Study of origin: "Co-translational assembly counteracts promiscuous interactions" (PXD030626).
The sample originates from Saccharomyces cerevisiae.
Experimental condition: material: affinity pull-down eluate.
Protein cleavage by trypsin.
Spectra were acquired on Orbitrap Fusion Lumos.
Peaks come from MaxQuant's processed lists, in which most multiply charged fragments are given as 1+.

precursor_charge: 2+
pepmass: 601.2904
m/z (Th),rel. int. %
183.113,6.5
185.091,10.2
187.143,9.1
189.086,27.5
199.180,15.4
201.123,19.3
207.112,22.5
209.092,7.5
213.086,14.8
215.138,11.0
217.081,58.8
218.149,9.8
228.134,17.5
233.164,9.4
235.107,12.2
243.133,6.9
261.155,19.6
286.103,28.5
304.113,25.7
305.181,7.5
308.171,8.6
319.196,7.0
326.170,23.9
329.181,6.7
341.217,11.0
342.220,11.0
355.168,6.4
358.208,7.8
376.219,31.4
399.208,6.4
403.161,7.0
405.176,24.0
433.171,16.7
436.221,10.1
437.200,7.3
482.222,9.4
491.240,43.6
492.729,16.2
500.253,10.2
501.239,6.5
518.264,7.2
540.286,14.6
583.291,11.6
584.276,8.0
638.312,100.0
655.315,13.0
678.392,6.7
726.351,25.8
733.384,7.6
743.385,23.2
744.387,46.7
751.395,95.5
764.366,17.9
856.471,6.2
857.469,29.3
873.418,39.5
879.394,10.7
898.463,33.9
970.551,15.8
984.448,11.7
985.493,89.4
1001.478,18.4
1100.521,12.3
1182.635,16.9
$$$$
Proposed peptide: TDSFIFDGTAK [secure, 99%]
PTMs: none; Elemental formula: C54H80N12O19; Calculated monoisotopic mass: 1200.5663 Da; Mass error: -0.0 ppm; Intensity explained: 51%; Cleavages seen: 9 of 10; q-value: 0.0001; Source protein: Mediator of RNA polymerase II transcription subunit 4 (MED4, Q12343); Protein positions: 240-250; Stretches of unproven order: A10-K11
Peak identities:
y6	638.312
y7	751.395
y9	985.493
b2	217.081
y5	491.240
y8	898.463
y4	376.219
b3-H2O	286.103
a2	189.086
b3	304.113
internal SF-CO	207.112
y2-NH3	201.123
b4-H2O	433.171
y10	1100.521
internal SF	235.107
y2	218.149
y4-H2O	358.208
y7-H2O	733.384
y3	319.196